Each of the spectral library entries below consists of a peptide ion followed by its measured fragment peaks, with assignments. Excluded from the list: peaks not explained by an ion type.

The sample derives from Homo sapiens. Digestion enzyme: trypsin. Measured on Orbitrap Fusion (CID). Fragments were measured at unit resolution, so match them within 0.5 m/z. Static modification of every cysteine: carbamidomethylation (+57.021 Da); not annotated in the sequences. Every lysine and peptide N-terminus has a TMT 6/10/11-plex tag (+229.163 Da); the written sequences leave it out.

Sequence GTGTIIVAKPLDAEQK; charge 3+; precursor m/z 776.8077
376.26 [15%] y1 / 633.36 [42%] y3 / 650.54 [100%] b9++
659.38 [41%] b5 / 660.46 [19%] b5 isotope / 693.91 [25%] y8++
704.43 [76%] y4 / 705.31 [23%] y4 isotope / 755.44 [45%] b11++
813.13 [72%] b12++ / 912.89 [22%] b14++ / 942.78 [15%] y13++
1029.62 [60%] y7 / 1030.57 [26%] y7 isotope
P(correct): 0.99

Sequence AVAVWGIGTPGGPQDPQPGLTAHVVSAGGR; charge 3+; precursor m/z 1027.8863
447.26 [10%] y5 / 546.27 [14%] y6 / 570.44 [12%] b4
611.59 [69%] y13++ / 645.47 [9%] y7 / 724.18 [100%] y15++
756.51 [10%] b5 / 782.49 [15%] y8 / 783.41 [7%] y8 isotope
809.70 [7%] b15-H2O++ / 813.49 [10%] b6 / 853.48 [11%] y9
922.82 [8%] y19++ / 926.60 [24%] b7 / 927.61 [11%] b7 isotope
954.54 [14%] y10 / 955.49 [8%] y10 isotope / 983.62 [11%] b8
999.84 [37%] y21++ / 1084.68 [45%] b9 / 1085.65 [33%] b9 isotope
1221.68 [46%] y13 / 1222.67 [35%] y13 isotope / 1446.84 [22%] y15
1447.79 [19%] y15 isotope / 1635.93 [31%] b15
P(correct): 0.99

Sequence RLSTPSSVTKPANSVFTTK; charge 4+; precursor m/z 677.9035
376.29 [32%] y1 / 477.32 [33%] y2 / 506.32 [20%] b10+++
578.40 [50%] y3 / 629.32 [57%] b14+++ / 662.20 [100%] b15+++
711.38 [51%] b16+++ / 725.52 [65%] y4 / 726.54 [29%] y4 isotope
744.91 [13%] b17+++ / 758.36 [20%] b10++ / 826.47 [13%] y11++
992.81 [29%] b15++
P(correct): 0.99